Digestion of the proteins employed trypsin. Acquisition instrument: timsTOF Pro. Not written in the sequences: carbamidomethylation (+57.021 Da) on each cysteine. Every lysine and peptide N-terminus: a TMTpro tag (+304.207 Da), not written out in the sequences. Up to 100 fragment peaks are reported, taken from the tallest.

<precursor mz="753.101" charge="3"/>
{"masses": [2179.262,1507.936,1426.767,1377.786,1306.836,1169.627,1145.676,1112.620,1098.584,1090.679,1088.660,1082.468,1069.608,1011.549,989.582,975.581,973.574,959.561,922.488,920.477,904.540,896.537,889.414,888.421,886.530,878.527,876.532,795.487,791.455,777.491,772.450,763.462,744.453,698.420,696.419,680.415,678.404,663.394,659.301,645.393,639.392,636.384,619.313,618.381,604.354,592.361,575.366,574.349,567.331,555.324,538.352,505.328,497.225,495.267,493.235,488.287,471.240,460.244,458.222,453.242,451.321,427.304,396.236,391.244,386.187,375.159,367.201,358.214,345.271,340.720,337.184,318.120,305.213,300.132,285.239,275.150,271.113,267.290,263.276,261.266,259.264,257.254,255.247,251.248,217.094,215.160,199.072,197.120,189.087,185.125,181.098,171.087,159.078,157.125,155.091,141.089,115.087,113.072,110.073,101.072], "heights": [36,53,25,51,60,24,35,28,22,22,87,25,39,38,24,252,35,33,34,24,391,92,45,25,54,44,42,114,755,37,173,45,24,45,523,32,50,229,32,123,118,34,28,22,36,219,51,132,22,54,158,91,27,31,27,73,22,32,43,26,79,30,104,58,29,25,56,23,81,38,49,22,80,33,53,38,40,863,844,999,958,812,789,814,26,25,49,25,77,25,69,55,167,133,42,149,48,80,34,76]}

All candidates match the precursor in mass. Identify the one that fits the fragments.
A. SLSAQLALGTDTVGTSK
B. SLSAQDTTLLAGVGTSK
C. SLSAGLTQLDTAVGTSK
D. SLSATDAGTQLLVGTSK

The answer is A, SLSAQLALGTDTVGTSK. Count of matched b and y ions: 17 for A, 10 for B, 8 for C and 9 for D.

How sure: 0.99
Fragment ions: {"101.072": "imm(Q)", "305.213": "tag ion", "451.321": "y_1", "505.328": "b_2", "538.352": "y_2", "574.349": "b_3-H2O", "592.361": "b_3", "639.392": "y_3", "645.393": "b_4-H2O", "663.394": "b_4", "678.404": "y_4-H2O", "696.419": "y_4", "763.462": "a_5", "777.491": "y_5-H2O", "791.455": "b_5", "795.487": "y_5", "878.527": "y_6-H2O", "886.530": "b_6-H2O", "896.537": "y_6", "904.540": "b_6", "975.581": "b_7", "1011.549": "y_7", "1088.660": "b_8", "1112.620": "y_8", "1145.676": "b_9", "1169.627": "y_9"}